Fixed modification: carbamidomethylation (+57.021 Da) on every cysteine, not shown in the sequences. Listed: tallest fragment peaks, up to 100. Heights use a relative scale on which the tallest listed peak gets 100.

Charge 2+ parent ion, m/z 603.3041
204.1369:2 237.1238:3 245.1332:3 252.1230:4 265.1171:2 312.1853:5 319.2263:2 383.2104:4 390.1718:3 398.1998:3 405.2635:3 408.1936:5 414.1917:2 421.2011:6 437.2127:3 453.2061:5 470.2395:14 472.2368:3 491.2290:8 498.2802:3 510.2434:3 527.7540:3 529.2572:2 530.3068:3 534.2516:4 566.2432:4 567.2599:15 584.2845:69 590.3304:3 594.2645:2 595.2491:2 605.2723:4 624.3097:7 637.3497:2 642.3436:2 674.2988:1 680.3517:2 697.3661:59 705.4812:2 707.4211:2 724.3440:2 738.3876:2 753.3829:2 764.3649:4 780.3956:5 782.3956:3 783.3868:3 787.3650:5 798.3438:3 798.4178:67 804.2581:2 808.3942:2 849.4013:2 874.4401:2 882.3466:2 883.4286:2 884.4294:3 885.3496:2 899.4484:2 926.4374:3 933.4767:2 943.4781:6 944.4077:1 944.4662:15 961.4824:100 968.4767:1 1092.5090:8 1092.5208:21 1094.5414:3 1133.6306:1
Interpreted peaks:
mz,ion
383.2104,y3 +AHR
470.2395,y4 +S
584.2845,y5 +N
697.3661,y6 +I
798.4178,y7 +T
961.4824,y8 +Y
1092.5208,y9 +M
245.1332,b2 +LM
408.1936,b3 +Y
567.2599,y5-NH3
680.3517,y6-NH3
780.3956,y7-H2O
943.4781,y8-H2O
944.4662,y8-NH3
472.2368,y8-H2O(2+)
491.2290,b4-H2O
237.1238,int YT-CO
265.1171,int YT
Top candidate: LMYTINSAHR (high)
Precursor error: -7.2 ppm
From protein: Cilia- and flagella-associated protein 52 (Cfap52, Q5F201)
Order not shown by the fragments: A8-R10

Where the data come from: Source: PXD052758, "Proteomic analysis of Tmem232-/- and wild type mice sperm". Organism of origin: Mus musculus. The digesting enzyme was trypsin. The mass spectrometer used for acquisition was timsTOF Pro. Note that fragments of known charge are reported as if singly charged.